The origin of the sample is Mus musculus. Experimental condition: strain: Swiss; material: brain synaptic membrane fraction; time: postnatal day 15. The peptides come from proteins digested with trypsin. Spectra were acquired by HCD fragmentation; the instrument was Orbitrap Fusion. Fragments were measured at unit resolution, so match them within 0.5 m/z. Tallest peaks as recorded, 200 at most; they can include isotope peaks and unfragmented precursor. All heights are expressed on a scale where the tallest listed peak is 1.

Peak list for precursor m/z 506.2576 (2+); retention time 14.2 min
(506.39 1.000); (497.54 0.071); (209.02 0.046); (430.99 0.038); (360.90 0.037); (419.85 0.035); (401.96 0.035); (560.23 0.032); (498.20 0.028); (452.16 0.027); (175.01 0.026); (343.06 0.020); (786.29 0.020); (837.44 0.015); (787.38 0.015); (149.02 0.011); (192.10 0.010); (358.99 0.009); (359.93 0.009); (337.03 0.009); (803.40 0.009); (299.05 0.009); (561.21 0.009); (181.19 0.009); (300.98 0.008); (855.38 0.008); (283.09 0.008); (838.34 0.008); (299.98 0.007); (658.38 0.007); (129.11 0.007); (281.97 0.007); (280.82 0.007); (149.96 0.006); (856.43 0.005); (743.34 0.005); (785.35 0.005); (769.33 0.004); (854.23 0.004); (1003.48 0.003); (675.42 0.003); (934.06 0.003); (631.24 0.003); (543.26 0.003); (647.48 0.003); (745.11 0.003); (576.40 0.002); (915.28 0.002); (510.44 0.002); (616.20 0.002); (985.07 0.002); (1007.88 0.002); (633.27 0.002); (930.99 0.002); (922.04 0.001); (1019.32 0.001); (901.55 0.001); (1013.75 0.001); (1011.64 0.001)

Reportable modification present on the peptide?
None to report.

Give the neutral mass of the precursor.
1010.501 Da [(m/z − 1.00728) × 2].

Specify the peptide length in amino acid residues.
8 residues.

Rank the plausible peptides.
AHQDTQRR [confident, 98%]

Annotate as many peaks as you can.
* 175.01 = y(1)
* 209.02 = b(2)
* 280.82 = y(4)++
* 337.03 = b(3)
* 401.96 = y(6)++
* 452.16 = b(4)
* 497.54 = p-H2O++
* 498.20 = p-NH3++
* 543.26 = y(4)-NH3
* 560.23 = y(4)
* 561.21 = y(4) isotope
* 675.42 = y(5)
* 785.35 = y(6)-H2O
* 786.29 = y(6)-NH3
* 803.40 = y(6)
* 837.44 = b(7)
* 838.34 = b(7) isotope

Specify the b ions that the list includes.
b2, b3, b4 and b7.

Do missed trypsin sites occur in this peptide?
1 in total, after R7.

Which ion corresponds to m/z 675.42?
The ion observed at m/z 675.42 is y(5). It represents the last 5 residues (DTQRR), charge 1+.